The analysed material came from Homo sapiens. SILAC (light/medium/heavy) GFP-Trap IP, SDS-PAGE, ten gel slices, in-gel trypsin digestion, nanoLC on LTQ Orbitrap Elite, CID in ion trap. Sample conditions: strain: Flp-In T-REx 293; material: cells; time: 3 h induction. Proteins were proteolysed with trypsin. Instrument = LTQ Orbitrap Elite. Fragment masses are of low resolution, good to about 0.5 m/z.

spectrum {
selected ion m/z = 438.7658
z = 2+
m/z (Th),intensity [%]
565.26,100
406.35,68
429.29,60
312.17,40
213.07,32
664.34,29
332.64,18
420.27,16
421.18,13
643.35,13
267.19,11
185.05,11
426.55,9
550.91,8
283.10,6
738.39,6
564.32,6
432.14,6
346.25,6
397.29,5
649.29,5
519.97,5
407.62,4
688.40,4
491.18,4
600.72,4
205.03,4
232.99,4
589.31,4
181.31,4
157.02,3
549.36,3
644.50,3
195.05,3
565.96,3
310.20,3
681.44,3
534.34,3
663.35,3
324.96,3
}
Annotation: 397.29 = y3 +TDR(+6), 565.26 = y5 +PA, 283.10 = y5++, 664.34 = y6 +V, 332.64 = y6++, 213.07 = b2 +VL, 312.17 = b3 +V, 195.05 = b2-H2O, 185.05 = a2, 429.29 = parent-H2O++
Possible peptides:
* VLVPATDR(+6) (probable)
Modifications: a heavy SILAC label on R8
Molecular formula: C32[13C]6H67N11O12
Intensity explained: 57%
Bond coverage: 3 of 7
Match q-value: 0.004
Measured neutral mass: 875.517 Da
Stretches of unproven order: V1-L2, P4-A5, T6-R8